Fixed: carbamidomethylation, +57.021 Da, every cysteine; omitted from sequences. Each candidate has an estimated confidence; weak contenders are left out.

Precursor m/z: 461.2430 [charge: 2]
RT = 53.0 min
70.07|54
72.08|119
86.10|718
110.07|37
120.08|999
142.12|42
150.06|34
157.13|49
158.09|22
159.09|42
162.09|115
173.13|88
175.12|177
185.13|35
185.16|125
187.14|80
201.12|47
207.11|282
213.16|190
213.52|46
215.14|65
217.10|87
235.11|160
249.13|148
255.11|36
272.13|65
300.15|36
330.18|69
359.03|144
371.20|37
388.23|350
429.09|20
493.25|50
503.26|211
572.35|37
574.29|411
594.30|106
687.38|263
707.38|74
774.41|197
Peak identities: 175.12 is y1 +R, 388.23 is y3 +VN, 503.26 is y4 +D, 574.29 is y5 +A, 687.38 is y6 +L, 774.41 is y7 +S, 235.11 is b2 +FS, 158.09 is y1-17, 272.13 is y2-17, 371.20 is y3-17, 217.10 is b2-18, 330.18 is b3-18, 207.11 is a2, 157.13 is int. LA-28, 173.13 is int. SL-28, 185.13 is int. LA, 201.12 is int. SL, 300.15 is int. LAD, 72.08 is immonium V, 86.10 is immonium L/I, 120.08 is immonium F
Suggested sequence: FSLADVNR
Match probability: 99%
Competing matches: none found
Modified residues: none | Calculated mass: 920.4716 Da | Error: -0.1 ppm | Explained intensity: 75% | Bonds covered: 6 of 7 | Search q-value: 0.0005 | Source protein: Chitin-binding type-2 domain-containing protein (DPMN_064731, A0A9D4CE42) | Residues: 546-553 | Organism: Dreissena polymorpha | Precursor neutral mass: 920.471 Da

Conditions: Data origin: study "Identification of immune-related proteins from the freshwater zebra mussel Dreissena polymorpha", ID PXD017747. Sample organism: Dreissena polymorpha. The digest was prepared with trypsin. The spectra were recorded on Q Exactive HF.